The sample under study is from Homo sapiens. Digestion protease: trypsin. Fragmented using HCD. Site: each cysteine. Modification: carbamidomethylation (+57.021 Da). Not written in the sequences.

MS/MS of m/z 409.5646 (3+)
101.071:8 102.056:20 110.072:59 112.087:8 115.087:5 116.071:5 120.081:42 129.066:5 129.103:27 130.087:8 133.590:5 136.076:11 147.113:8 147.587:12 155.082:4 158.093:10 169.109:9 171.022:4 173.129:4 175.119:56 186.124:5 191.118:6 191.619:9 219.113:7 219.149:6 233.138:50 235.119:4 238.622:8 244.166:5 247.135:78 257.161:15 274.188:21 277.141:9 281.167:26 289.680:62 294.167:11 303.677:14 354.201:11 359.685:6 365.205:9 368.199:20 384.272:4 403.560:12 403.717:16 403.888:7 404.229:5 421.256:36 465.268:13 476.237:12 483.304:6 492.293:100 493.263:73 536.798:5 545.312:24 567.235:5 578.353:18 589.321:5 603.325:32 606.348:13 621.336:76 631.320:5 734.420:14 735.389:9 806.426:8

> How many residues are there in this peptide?
10 residues long.

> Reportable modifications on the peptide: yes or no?
No reportable modification.

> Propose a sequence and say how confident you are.
HRAQIEAFVR
Reliability: 99%

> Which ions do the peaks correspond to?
{"y4": 492.293, "b4++": 247.135, "y5": 621.336, "b4": 493.263, "imm. H": 110.072, "y1": 175.119, "imm. F": 120.081, "y3": 421.256, "y5-H2O": 603.325, "y9++": 545.312, "y2": 274.188, "b6++": 368.199, "imm. E": 102.056, "a5": 578.353, "b7++": 403.717, "y2-NH3": 257.161, "b5++": 303.677, "y6": 734.420, "b5": 606.348, "a4": 465.268, "b4-NH3": 476.237, "b2++": 147.587, "precursor-H2O+++": 403.560, "b2": 294.167, "y1-NH3": 158.093, "b2-NH3": 277.141, "b6": 735.389, "b3": 365.205, "imm. Q": 101.071, "imm. R-NH3": 112.087, "b4-NH3++": 238.622, "b7": 806.426, "precursor-NH3+++": 403.888, "internal AF": 219.113, "internal AF-CO": 191.118, "b6-NH3++": 359.685, "y9-NH3++": 536.798, "b5-NH3": 589.321, "y3-NH3": 404.229}

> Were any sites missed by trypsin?
1 missed, following R2.